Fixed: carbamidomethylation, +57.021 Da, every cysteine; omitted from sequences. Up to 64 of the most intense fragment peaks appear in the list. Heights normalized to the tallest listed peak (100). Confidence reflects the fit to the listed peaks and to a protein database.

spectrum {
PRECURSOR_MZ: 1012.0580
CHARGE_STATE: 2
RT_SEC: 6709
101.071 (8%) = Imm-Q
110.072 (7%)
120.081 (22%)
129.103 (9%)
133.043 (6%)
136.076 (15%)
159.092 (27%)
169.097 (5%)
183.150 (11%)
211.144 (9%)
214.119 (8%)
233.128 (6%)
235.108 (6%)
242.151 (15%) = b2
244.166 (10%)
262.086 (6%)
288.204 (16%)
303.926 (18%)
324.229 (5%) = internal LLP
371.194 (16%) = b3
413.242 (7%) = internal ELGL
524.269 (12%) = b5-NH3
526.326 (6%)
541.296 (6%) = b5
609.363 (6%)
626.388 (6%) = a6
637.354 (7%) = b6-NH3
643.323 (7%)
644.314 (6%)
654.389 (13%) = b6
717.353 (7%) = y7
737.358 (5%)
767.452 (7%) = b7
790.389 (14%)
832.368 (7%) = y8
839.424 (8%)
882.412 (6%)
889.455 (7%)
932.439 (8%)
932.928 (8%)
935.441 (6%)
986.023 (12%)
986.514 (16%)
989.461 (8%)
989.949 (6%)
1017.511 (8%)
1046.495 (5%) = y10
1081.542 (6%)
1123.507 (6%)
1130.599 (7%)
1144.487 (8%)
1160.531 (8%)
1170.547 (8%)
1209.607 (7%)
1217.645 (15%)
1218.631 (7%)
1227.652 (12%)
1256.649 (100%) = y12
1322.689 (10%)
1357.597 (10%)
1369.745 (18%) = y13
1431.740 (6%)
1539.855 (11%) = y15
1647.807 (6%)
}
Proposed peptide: LQELGLLPLLTDEGSARPT
Est. probability: 99%
PTMs: none; Molecular formula: C89H151N23O30; Theoretical neutral mass: 2022.0997 Da; Error: +0.9 ppm; Backbone bonds with an ion: 9 of 18; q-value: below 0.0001; Protein: Single-strand selective monofunctional uracil DNA glycosylase (Smug1, Q6P5C5); Residues: 261-279; Taxon: Mus musculus; Measured neutral mass: 2022.101 Da

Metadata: Sample source (organism): Mus musculus. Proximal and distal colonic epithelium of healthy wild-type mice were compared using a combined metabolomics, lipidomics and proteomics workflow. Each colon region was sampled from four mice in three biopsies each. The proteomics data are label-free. Recorded for this sample: genotype: wild type; health: healthy. The digesting enzyme was trypsin. The instrument was Q Exactive HF-X, and the fragmentation method was HCD.